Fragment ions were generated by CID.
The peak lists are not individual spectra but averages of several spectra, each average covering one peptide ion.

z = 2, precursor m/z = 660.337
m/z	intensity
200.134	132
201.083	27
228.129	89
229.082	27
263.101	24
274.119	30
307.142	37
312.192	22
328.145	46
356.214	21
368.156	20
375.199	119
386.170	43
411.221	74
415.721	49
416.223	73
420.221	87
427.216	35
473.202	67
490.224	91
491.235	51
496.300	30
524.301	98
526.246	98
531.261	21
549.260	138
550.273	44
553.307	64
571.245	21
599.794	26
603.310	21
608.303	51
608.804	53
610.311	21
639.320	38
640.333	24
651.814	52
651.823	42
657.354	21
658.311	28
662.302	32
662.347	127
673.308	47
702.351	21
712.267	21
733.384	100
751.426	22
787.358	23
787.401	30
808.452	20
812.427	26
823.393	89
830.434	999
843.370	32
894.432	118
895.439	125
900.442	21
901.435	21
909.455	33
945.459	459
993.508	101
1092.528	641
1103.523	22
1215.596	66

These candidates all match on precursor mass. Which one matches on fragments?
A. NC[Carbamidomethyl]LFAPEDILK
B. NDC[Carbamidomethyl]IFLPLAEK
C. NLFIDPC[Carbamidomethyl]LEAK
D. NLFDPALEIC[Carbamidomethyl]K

Pick D, NLFDPALEIC[Carbamidomethyl]K.

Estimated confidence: 99%
Fragment assignments: 200.134 is a2+; 228.129 is b2+; 263.101 is FD internal; 274.119 is IC[Carbamidomethyl] internal; 307.142 is y2+; 356.214 is LEI internal; 375.199 is b3+; 411.221 is PALE internal; 415.721 is y7++; 420.221 is y3+; 473.202 is b4-NH3+; 490.224 is b4+; 491.235 is b4+ M+1; 524.301 is PALEI internal; 531.261 is y4-H2O+; 549.260 is y4+; 550.273 is y4+ M+1; 603.310 is y10++; 651.823 is precursor-NH3++; 658.311 is b6+; 662.347 is y5+; 733.384 is y6+; 812.427 is y7-H2O+; 830.434 is y7+; 900.442 is b8+; 901.435 is b8+ M+1; 945.459 is y8+; 1092.528 is y9+